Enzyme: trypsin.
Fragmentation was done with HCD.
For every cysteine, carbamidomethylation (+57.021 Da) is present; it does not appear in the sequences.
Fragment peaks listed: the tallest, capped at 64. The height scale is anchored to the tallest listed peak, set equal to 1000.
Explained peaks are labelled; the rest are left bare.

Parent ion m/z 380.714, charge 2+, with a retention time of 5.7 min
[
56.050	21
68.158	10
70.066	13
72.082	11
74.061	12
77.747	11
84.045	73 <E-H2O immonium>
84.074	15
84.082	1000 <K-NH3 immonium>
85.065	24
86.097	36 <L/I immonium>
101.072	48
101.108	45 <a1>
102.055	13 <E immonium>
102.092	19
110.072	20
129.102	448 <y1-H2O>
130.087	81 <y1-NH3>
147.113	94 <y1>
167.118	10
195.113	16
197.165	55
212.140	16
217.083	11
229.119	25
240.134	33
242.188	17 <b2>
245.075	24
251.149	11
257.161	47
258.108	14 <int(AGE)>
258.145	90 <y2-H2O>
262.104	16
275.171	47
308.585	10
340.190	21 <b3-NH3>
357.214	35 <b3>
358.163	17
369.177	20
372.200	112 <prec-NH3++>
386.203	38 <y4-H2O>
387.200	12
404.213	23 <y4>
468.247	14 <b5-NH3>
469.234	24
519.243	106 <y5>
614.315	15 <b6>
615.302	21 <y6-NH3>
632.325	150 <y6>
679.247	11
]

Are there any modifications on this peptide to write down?
No, nothing to report.

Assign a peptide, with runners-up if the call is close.
KIDAGEK
Certainty: 98%